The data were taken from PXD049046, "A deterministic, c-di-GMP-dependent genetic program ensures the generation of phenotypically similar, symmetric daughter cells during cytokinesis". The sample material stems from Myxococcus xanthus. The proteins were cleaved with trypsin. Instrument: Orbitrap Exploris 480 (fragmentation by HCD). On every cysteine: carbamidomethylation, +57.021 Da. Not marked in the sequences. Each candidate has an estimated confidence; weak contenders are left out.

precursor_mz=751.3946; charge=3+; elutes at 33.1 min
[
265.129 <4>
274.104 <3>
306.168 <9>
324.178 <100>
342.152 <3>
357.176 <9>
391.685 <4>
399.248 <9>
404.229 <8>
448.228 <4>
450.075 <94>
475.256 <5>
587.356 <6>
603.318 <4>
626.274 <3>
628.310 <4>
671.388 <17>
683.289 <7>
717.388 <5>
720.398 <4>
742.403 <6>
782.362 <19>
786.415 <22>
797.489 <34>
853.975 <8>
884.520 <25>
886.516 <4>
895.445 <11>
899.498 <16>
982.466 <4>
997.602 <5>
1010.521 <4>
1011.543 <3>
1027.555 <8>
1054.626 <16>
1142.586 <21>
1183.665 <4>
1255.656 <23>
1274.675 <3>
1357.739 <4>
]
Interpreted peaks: [(274.104, "internal SEG"), (342.152, "b7++"), (391.685, "b8++"), (399.248, "y7++"), (448.228, "b9++"), (587.356, "y5"), (626.274, "b6"), (683.289, "b7"), (782.362, "b8"), (797.489, "y7"), (884.520, "y8"), (895.445, "b9"), (982.466, "b10"), (997.602, "y9"), (1054.626, "y10"), (1183.665, "y11"), (1357.739, "y13")]
Ranking:
1. THGAQMGVISSEGLSPLALVER, 0.99
Molecular formula: C96H162N28O32S
Monoisotopic mass: 2251.1631 Da
Matched intensity: 30%
Bond coverage: 11 of 21
Protein match: Carbamoyl phosphate synthase small chain (carA, Q1D6L7)
Position in protein: 124-145
Measured neutral mass: 2251.162 Da
Residues the ladder does not order: T1-M6, P16-L17, A18-R22